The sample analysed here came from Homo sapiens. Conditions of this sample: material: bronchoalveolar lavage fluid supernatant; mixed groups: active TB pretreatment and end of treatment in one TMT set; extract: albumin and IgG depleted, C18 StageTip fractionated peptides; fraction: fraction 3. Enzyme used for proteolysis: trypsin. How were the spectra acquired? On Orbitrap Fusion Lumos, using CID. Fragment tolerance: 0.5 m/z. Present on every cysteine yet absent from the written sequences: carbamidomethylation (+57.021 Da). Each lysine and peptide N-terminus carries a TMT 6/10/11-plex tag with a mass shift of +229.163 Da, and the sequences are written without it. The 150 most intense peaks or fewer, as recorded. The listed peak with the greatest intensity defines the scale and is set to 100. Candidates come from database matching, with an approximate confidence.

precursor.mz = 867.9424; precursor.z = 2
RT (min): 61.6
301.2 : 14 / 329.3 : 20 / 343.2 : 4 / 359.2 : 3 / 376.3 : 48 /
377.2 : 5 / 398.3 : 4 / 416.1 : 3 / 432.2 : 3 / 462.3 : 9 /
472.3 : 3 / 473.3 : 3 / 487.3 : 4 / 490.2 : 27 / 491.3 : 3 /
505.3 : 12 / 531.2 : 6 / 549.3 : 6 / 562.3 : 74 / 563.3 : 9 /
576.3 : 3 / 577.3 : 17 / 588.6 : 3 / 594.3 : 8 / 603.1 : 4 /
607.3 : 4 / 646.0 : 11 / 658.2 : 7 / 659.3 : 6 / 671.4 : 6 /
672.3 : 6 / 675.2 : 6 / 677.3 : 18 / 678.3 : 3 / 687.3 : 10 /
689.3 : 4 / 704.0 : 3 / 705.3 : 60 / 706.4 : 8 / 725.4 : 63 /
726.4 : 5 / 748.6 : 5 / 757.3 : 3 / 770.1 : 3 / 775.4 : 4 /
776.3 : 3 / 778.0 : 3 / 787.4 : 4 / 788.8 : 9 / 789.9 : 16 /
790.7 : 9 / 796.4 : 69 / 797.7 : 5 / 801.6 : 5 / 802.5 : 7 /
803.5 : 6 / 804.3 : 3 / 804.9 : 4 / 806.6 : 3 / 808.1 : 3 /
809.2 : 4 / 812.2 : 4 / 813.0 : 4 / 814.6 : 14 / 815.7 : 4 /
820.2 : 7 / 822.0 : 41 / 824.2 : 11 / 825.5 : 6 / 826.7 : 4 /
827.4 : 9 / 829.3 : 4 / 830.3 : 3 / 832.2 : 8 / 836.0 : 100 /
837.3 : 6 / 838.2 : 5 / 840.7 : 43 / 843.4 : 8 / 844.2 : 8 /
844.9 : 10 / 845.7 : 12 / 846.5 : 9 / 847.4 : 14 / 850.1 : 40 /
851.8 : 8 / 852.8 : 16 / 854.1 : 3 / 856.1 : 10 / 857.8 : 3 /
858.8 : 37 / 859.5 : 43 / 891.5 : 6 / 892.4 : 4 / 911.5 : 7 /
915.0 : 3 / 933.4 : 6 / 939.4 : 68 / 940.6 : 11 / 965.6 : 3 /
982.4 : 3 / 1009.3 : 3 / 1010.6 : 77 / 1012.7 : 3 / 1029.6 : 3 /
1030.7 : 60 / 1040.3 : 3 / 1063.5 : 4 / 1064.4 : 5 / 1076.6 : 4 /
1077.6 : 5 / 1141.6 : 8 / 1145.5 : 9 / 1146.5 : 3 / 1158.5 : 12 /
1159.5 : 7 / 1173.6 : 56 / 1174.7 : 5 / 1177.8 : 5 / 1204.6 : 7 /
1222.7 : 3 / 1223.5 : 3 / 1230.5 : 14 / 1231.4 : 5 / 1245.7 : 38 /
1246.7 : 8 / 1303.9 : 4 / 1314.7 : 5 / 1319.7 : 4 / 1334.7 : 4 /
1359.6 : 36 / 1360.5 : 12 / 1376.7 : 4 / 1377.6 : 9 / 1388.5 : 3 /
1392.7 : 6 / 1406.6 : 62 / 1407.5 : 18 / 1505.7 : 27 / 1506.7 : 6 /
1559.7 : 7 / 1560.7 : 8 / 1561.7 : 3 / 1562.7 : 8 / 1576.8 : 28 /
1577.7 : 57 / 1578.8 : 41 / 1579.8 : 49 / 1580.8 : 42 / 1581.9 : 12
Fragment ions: b_7 at 1010.6, y_3 at 562.3, y_5 at 796.4, b_6 at 939.4, y_4 at 725.4, y_10 at 1406.6, b_4 at 705.3, y_7 at 1030.7, b_8 at 1173.6, y_1 at 376.3, precursor-H2O++ at 858.8, b_10 at 1359.6, b_1 at 329.3, y_10 iso1 at 1407.5, a_4 at 677.3, a_1 at 301.2, b_9 at 1230.5, y_2 at 505.3, b_10 iso1 at 1360.5, b_6 iso1 at 940.6, b_4-H2O at 687.3, a_8 at 1145.5, y_3 iso1 at 563.3, b_4 iso1 at 706.4, y_8-H2O at 1141.6, a_6 at 911.5, y_4 iso1 at 726.4, b_9 iso1 at 1231.4, y_1 iso1 at 377.2, b_8 iso1 at 1174.7, y_2-H2O at 487.3, y_1-NH3 at 359.2, b_3 at 576.3
Ranked matches:
1. VCSQ(+0.98)YAAYGEK 0.60